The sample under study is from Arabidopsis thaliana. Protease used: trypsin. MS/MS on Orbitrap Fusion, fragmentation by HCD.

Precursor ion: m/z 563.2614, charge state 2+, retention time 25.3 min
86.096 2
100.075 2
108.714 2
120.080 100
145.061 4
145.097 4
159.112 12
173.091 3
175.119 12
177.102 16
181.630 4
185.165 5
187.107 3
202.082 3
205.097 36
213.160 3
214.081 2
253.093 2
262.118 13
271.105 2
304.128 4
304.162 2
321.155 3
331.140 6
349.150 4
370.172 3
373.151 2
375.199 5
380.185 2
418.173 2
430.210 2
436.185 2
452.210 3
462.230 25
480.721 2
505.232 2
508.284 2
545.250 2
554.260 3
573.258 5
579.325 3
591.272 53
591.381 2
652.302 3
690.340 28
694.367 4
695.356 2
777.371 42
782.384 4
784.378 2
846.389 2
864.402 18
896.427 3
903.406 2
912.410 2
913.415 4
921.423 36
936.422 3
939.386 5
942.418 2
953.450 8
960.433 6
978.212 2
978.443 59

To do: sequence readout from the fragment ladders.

Precursor neutral mass is 1124.508 Da (m/z 563.2614, charge state 2+).

Here is the y series, read from the C-terminus and starting from water plus a proton (19.018):
y1 175.119: +156.101 = R
y2 304.162: +129.043 = E
y3 375.199: +71.037 = A
y4 462.230: +87.031 = S
y5 591.272: +129.042 = E
y6 690.340: +99.068 = V
y7 777.371: +87.031 = S
y8 864.402: +87.031 = S
y9 921.423: +57.021 = G
y10 978.443: +57.020 = G
The gap from the last y ion to the whole peptide (MH+) is 147.07, which corresponds to F

b ladder, starting at 1.007 for a proton, read from the N-terminus:
b2 205.097: +204.090 = a gap (could be F + G, in either order)
b3 262.118: +57.021 = G
b4 349.150: +87.032 = S
b5 436.185: +87.035 = S

The spectrum matches FGGSSVESAER, whose calculated mass is 1124.510 Da.

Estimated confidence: high, 99%
Ions assigned: 120.08 is F immonium, 145.06 is GS internal, 159.11 is SV-CO internal, 175.12 is y1, 177.10 is a2, 187.11 is SV internal, 202.08 is GGS internal, 205.10 is b2, 262.12 is b3, 304.16 is y2, 321.16 is a4, 331.14 is b4-H2O, 349.15 is b4, 375.20 is y3, 380.19 is y7-H2O++, 418.17 is b5-H2O, 436.19 is b5, 452.21 is y9-H2O++, 462.23 is y4, 480.72 is y10-H2O++, 554.26 is parent-H2O++, 573.26 is y5-H2O, 591.27 is y5, 690.34 is y6, 777.37 is y7, 846.39 is y8-H2O, 864.40 is y8, 903.41 is y9-H2O, 921.42 is y9, 960.43 is y10-H2O, 978.44 is y10